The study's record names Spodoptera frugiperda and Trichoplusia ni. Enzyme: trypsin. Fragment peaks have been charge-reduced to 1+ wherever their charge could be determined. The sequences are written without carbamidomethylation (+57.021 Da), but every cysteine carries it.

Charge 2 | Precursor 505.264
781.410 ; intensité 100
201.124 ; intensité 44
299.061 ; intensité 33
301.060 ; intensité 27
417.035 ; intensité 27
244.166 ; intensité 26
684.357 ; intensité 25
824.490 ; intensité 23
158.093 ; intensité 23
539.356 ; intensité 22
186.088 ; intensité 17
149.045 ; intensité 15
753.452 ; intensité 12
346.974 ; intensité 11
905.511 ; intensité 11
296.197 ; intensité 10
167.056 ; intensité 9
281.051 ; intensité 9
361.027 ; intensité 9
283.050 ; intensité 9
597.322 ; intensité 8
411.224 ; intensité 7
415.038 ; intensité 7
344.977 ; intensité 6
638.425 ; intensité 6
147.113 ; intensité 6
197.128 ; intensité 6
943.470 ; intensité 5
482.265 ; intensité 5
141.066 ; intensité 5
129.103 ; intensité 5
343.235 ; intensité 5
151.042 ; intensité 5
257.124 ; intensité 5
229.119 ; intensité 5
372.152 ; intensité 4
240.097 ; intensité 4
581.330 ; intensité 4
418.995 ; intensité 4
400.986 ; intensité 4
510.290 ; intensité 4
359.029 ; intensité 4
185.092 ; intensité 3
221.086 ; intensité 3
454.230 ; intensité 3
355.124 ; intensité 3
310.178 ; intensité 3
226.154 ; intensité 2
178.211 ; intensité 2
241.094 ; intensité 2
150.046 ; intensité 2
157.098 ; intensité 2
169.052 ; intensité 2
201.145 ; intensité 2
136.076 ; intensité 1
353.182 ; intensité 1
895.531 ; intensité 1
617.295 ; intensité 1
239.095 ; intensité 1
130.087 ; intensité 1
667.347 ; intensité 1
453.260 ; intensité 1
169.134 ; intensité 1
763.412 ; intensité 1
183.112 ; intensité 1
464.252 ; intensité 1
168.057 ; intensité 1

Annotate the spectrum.
147.113 is y1 +K, 310.178 is y2 +Y, 411.224 is y3 +T, 510.290 is y4 +V, 597.322 is y5 +S, 684.357 is y6 +S, 781.410 is y7 +P, 229.119 is b2 +DI, 129.103 is y1-H2O, 130.087 is y1-NH3, 201.124 is a2, 136.076 is imm. Y

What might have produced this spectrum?
1) DIPSSVTYK - high, 99%